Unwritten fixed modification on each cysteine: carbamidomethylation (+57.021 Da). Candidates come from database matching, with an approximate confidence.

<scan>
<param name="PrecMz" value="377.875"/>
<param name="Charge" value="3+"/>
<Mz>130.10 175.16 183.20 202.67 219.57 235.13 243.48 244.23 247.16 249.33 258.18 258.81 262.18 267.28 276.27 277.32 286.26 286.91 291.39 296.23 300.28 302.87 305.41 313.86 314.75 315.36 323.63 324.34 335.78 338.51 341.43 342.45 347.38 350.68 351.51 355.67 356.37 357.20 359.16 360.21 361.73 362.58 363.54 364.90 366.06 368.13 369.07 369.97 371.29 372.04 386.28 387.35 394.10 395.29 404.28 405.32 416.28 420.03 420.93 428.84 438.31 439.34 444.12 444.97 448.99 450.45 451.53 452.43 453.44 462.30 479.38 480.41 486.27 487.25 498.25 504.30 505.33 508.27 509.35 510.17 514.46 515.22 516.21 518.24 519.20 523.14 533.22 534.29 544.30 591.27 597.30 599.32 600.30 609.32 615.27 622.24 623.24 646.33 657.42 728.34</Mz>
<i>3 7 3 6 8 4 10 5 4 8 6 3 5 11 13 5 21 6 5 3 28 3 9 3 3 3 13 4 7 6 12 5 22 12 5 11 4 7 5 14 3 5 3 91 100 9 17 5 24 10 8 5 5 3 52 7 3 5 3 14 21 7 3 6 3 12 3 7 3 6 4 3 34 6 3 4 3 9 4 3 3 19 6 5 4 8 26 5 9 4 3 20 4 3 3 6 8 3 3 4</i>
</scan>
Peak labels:
175.16  y1
267.28  y4++
276.27  y2
300.28  b5++
323.63  y5++
355.67  b6-H2O++
357.20  b3
364.90  b6++
404.28  y3
405.32  y3 isotope
428.84  b7++
486.27  b4
487.25  b4 isotope
515.22  y4-H2O
523.14  y8++
533.22  y4
534.29  y4 isotope
599.32  b5
600.30  b5 isotope
646.33  y5
728.34  b6
Interpretation: SRIEIEQTR [0.99]
PTMs: none; Theoretical neutral mass: 1130.6044 Da; Share of listed intensity explained: 40%; Cleavages seen: 7 of 8; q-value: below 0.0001

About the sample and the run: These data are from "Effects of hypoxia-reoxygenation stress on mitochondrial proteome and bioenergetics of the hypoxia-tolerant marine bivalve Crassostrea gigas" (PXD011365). The sample analysed here came from Magallana gigas. Recorded for this sample: material: gill mitochondria; extract: phosphoprotein-enriched mitochondrial proteins. Proteins were digested with trypsin. Fragment masses are of low resolution, good to about 0.5 m/z.